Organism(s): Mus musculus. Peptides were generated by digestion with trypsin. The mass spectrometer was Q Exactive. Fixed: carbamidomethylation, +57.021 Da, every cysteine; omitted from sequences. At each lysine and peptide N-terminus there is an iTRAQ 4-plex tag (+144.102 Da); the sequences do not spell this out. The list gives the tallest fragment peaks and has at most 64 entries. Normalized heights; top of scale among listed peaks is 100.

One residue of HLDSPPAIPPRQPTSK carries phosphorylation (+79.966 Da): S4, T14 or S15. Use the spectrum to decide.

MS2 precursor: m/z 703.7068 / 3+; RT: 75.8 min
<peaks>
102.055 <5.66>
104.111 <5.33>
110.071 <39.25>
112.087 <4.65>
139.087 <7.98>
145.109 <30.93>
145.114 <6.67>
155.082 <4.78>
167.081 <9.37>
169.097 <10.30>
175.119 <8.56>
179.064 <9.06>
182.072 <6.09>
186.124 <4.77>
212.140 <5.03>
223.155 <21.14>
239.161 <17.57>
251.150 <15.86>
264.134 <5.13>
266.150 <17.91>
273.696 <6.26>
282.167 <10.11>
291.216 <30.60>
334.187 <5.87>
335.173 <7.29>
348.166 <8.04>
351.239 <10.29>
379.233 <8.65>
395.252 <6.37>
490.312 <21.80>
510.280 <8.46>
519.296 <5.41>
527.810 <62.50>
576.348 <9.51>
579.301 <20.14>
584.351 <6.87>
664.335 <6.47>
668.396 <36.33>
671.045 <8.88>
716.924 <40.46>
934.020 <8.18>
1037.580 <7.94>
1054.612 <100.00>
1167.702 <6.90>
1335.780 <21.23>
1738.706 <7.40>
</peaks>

Result: site S4, HLDS(+79.97)PPAIPPRQPTSK. The ion evidence from y8++ at 527.810, y12++ at 716.924 and y8 at 1054.612 matches a modified S4 and not a modification on T14. It is S4, and not S15, that fits y8++ at 527.810, y12++ at 716.924 and y8 at 1054.612.

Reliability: 99%
Fragment ions: [(110.071, "imm. H"), (112.087, "imm. R-NH3"), (145.109, "tag ion"), (169.097, "internal-PA"), (266.150, "internal-PPA"), (282.167, "b1"), (291.216, "y1"), (379.233, "internal-PPAI"), (395.252, "b2"), (510.280, "b3"), (519.296, "y8-NH3++"), (527.810, "y8++"), (576.348, "y4"), (579.301, "b4-H3PO4"), (584.351, "y9++"), (668.396, "y11++"), (671.045, "p-H3PO4+++"), (716.924, "y12++"), (1037.580, "y8-NH3"), (1054.612, "y8"), (1167.702, "y9"), (1335.780, "y11")]